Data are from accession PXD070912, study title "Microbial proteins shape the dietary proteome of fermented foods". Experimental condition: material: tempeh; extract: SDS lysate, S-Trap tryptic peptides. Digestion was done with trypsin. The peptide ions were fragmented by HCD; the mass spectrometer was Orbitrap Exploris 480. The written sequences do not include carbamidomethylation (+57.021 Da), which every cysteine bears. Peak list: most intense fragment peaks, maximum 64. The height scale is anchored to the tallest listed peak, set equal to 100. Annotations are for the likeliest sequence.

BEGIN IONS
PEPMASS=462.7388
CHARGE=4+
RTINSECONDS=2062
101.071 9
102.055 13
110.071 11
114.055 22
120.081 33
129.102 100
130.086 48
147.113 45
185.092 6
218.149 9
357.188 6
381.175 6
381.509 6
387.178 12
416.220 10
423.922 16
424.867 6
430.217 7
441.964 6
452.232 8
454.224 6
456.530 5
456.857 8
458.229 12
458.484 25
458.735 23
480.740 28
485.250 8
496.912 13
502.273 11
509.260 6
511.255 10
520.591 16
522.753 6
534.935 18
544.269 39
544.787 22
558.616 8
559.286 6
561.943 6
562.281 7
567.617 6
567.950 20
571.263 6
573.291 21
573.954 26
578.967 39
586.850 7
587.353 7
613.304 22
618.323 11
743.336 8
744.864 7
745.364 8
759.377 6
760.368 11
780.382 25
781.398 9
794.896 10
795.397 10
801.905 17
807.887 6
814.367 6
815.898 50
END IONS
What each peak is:
y1 +K: 147.11
y2 +A: 218.15
y8(2+): 416.22
y9(2+) +E: 480.74
y10(2+) +K: 544.79
y11(2+) +F: 618.32
y15(3+): 578.97
b1 +(+42.01)-A: 114.06
b3 +SR: 357.19
b4 +Q: 485.25
b5 +Q: 613.30
b6 +F: 760.37
b8(2+) +KE: 509.26
b10(3+) +DR: 430.22
b12(2+) +AE: 744.86
b12(3+): 496.91
b13(2+) +A: 780.38
b13(3+): 520.59
b14(2+) +A: 815.90
b14(3+): 544.27
b15(3+) +A: 567.95
y1-H2O: 129.10
y1-NH3: 130.09
precursor-NH3(4+): 458.48
imm. Q: 101.07
imm. E: 102.06
imm. F: 120.08
precursor-NH3(4+) 13C: 458.74
b12(2+) 13C: 745.36
Possible sequences: {"(+42.01)-ASRQQFKEDRAEAAAK": 0.99}
Mods: acetylation on the N-terminus
Monoisotopic mass: 1846.9286 Da
Error: -1.3 ppm
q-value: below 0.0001
Measured neutral mass: 1846.926 Da
Order not fixed by the main ion series: S2-R3, D9-R10, A11-E12